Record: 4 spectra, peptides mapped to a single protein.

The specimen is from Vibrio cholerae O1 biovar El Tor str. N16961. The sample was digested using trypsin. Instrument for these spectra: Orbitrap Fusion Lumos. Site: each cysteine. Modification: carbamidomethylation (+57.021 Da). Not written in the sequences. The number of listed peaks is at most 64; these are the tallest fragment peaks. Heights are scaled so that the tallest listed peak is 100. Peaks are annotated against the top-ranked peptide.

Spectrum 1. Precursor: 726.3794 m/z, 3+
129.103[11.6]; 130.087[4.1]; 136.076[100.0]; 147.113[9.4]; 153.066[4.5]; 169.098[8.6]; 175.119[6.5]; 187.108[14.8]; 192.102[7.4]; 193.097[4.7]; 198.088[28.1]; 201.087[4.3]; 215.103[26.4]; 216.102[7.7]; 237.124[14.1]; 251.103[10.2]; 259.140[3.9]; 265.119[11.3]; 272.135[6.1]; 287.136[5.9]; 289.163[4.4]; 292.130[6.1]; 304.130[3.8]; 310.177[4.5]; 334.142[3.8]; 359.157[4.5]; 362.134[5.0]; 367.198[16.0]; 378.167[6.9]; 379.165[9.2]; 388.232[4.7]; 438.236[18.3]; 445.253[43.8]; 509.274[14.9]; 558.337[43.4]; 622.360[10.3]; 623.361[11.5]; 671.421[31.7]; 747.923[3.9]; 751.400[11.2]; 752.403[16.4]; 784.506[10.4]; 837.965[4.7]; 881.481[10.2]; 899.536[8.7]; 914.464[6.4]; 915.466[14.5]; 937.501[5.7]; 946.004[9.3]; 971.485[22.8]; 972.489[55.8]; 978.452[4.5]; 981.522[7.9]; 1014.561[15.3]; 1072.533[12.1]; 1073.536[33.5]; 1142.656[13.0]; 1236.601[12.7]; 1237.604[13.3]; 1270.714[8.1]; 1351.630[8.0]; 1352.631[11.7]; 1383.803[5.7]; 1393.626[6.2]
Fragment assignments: 175.119: y1 | 289.163: y2 | 388.232: y3 | 445.253: y4 | 558.337: y5 | 671.421: y6 | 784.506: y7 | 899.536: y8 | 1014.561: y9 | 1142.656: y10 | 1270.714: y11 | 1383.803: y12 | 837.965: y14++ | 881.481: y15++ | 946.004: y16++ | 981.522: y17++ | 216.102: b3 | 287.136: b4 | 1393.626: b13 | 272.135: y2-NH3 | 747.923: y13-NH3++ | 198.088: b3-H2O | 259.140: a4 | 201.087: internal AE | 251.103: internal SY | 292.130: internal YQ | 359.157: internal KDD | 379.165: internal SYQ | 136.076: Imm-Y
Assignment: GSAAESYQLQKDDIIIGVNR (very high)

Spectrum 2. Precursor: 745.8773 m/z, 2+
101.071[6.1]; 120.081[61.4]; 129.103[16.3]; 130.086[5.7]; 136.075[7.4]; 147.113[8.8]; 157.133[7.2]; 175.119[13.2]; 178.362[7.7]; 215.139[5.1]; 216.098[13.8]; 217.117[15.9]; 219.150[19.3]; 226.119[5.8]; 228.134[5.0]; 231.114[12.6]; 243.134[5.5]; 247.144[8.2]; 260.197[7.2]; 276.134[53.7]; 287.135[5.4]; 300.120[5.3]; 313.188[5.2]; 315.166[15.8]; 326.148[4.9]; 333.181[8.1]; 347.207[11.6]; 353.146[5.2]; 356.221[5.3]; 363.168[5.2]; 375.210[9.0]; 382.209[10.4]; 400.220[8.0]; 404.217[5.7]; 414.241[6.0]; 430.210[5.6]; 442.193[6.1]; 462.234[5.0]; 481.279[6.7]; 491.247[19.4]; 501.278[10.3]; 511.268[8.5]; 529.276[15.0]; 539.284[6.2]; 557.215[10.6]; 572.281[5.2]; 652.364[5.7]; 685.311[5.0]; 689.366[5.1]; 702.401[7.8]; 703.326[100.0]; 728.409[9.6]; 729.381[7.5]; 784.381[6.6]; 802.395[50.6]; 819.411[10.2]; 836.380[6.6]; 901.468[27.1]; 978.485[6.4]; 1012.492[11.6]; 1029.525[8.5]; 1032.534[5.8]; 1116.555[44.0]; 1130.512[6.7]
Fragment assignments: 147.113: y1 | 333.181: y3 | 404.217: y4 | 491.247: y5 | 703.326: y7 | 802.395: y8 | 901.468: y9 | 1029.525: y10 | 1116.555: y11 | 276.134: b3 | 375.210: b4 | 462.234: b5 | 689.366: b7 | 129.103: y1-H2O | 130.086: y1-NH3 | 315.166: y3-H2O | 685.311: y7-H2O | 784.381: y8-H2O | 1012.492: y10-NH3 | 572.281: b6-H2O | 101.071: a2 | 347.207: a4 | 216.098: internal SQ | 219.150: internal FV-CO | 228.134: internal QV | 247.144: internal FV | 300.120: internal PDS | 442.193: internal PDSAA | 120.081: Imm-F
Assignment: GAFVSQVVPDSAADK (very high)

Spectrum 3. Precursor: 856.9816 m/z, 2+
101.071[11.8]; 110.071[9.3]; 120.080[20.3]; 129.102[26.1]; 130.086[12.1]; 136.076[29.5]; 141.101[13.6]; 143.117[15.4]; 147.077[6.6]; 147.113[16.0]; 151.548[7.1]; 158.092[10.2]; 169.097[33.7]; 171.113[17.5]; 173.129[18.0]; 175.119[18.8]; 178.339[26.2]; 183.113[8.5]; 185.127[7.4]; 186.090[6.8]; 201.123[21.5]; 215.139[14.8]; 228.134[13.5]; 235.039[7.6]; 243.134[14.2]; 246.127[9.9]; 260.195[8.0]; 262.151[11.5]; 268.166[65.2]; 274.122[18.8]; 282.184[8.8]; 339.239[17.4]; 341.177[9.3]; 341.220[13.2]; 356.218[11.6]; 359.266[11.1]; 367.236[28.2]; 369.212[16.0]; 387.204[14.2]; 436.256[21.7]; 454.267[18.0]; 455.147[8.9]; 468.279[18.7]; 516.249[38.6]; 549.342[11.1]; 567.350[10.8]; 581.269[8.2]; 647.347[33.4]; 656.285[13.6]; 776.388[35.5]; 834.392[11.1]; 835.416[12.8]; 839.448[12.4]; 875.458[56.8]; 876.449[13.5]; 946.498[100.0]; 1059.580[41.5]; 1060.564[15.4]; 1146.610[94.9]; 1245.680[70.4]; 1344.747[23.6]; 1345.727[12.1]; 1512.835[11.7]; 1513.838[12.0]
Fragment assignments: 175.119: y1 | 262.151: y2 | 647.347: y6 | 776.388: y7 | 875.458: y8 | 946.498: y9 | 1059.580: y10 | 1146.610: y11 | 1245.680: y12 | 1344.747: y13 | 1512.835: y15 | 201.123: b2 | 369.212: b4 | 468.279: b5 | 567.350: b6 | 158.092: y1-NH3 | 183.113: b2-H2O | 549.342: b6-H2O | 173.129: a2 | 341.220: a4 | 141.101: internal PA-CO | 143.117: internal AV-CO | 169.097: internal PA | 171.113: internal AV | 185.127: internal IA | 228.134: internal QV | 268.166: internal PAV | 367.236: internal PAVV | 454.267: internal PAVVS | 101.071: Imm-Q | 1513.838: y15 iso1
Assignment: VTPAVVSIAVEGTQVSR (very high)

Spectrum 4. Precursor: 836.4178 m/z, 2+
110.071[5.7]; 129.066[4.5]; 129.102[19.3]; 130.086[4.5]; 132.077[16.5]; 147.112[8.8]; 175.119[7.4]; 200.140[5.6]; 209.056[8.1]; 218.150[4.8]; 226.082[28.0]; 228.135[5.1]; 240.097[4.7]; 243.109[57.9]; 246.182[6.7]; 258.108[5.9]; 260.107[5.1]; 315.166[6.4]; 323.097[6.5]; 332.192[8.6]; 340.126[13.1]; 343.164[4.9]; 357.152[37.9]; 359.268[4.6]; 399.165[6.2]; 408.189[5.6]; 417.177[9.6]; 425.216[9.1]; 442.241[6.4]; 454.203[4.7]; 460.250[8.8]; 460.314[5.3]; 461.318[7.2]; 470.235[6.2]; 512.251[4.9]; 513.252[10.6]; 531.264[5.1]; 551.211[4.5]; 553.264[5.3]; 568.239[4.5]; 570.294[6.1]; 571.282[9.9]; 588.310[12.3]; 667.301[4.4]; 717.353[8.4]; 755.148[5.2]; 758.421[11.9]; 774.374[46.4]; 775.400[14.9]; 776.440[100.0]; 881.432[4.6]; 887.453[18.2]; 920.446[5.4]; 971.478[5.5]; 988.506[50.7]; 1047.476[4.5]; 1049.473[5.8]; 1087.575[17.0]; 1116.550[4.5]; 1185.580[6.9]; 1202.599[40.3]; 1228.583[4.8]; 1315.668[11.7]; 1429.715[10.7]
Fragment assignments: 147.112: y1 | 218.150: y2 | 332.192: y3 | 460.250: y4 | 588.310: y5 | 717.353: y6 | 774.374: y7 | 887.453: y8 | 988.506: y9 | 1087.575: y10 | 1202.599: y11 | 1429.715: y13 | 243.109: b2 | 357.152: b3 | 470.235: b4 | 129.102: y1-H2O | 130.086: y1-NH3 | 200.140: y2-H2O | 315.166: y3-NH3 | 442.241: y4-H2O | 571.282: y5-NH3 | 971.478: y9-NH3 | 1185.580: y11-NH3 | 226.082: b2-NH3 | 340.126: b3-NH3 | 568.239: b5-NH3 | 667.301: b6-NH3 | 881.432: b8-NH3 | 228.135: internal NI | 240.097: internal EQ-H2O | 258.108: internal EQ | 343.164: internal NID
Assignment: NQNIDVTLGEQQNAK (very high)

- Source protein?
  peptidase Do (VC_0566, Q9KUF5).

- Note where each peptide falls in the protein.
  VTPAVVSIAVEGTQVSR (48-64), GAFVSQVVPDSAADK (292-306), NQNIDVTLGEQQNAK (352-366), GSAAESYQLQKDDIIIGVNR (401-420).

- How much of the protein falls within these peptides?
  Covered: 67 of 456 residues = 15%.